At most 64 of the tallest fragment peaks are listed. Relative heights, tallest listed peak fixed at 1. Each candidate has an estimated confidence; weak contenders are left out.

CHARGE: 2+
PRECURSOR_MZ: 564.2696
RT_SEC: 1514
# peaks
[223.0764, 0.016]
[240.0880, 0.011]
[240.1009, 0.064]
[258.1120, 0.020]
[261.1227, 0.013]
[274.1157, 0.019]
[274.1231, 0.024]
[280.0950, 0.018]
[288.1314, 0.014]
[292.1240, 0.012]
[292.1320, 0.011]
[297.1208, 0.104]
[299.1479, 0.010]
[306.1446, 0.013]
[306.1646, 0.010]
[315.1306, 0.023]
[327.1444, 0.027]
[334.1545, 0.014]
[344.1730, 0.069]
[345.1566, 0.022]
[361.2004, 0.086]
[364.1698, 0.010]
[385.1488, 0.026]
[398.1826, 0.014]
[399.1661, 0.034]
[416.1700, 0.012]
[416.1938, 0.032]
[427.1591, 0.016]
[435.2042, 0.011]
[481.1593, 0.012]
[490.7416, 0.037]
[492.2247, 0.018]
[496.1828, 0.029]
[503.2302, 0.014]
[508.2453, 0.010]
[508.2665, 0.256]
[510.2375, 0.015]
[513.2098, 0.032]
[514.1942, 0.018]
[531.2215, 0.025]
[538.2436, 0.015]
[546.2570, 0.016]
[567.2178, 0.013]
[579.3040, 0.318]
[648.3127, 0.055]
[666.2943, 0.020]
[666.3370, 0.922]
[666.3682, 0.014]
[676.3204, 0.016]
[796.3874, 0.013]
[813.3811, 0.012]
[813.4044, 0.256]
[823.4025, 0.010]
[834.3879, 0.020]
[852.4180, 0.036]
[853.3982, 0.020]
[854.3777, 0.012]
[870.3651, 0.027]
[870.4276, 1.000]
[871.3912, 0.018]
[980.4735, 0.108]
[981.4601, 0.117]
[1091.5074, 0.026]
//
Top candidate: EQGFSAFWR (very high, 99%)
Modifications: none
Theoretical neutral mass: 1126.5196 Da
Precursor error: +4.5 ppm
Backbone bonds with an ion: 6 of 8
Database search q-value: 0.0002
Measured neutral mass: 1126.525 Da
Order not shown by the fragments: E1-Q2, W8-R9
Assignments:
240.1009,b(2)-H2O
258.1120,b(2)
292.1320,internal GFS
297.1208,b(3)-H2O
306.1446,internal FSA
315.1306,b(3)
334.1545,internal FW
344.1730,y(2)-NH3
361.2004,y(2)
490.7416,y(8)-H2O++
492.2247,internal SAFW
508.2665,y(3)
531.2215,b(5)-H2O
579.3040,y(4)
666.3370,y(5)
796.3874,y(6)-NH3
813.4044,y(6)
852.4180,y(7)-H2O
853.3982,y(7)-NH3
870.4276,y(7)
980.4735,y(8)-H2O
981.4601,y(8)-NH3

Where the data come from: The peptides result from digestion with trypsin. Run on timsTOF Pro.